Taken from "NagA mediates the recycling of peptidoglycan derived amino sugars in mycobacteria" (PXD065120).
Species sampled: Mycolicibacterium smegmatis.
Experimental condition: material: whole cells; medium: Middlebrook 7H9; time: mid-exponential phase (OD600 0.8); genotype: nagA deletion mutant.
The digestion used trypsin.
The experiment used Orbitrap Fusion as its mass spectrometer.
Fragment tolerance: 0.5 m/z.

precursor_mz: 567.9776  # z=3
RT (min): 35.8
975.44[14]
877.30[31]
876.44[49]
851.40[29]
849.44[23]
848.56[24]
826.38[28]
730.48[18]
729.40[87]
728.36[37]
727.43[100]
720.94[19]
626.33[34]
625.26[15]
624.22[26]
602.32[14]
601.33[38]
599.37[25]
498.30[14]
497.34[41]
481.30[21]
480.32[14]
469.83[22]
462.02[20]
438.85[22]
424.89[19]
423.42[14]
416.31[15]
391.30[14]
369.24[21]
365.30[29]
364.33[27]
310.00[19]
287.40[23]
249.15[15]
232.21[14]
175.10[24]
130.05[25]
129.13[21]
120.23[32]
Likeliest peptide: SFRPLQFVTEGHRK 0.99
Modifications: none | Chemical formula: C77H120N24O20 | Calculated monoisotopic mass: 1700.9111 Da | Mass error: -0.1 ppm | Cleavages seen: 7 of 13 | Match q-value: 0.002 | Protein match: NAD(P)H nitroreductase acg (MSMEI_5108, I7G751) | Protein's organism: Mycolicibacterium smegmatis | Measured neutral mass: 1700.911 Da | Order not shown by the fragments: S1-R3, P4-L5, G11-K14
Ions assigned:
y6: 727.43
b6: 729.40
b7: 876.44
y4: 497.34
b5: 601.33
y6 iso1: 728.36
y5: 626.33
imm F: 120.23
b7 iso1: 877.30
b6++: 365.30
y7: 826.38
y6++: 364.33
y1-NH3: 130.05
b7++: 438.85
y1-H2O: 129.13
b6 iso1: 730.48
y4++: 249.15
y4 iso1: 498.30
b5 iso1: 602.32
b3: 391.30
b8: 975.44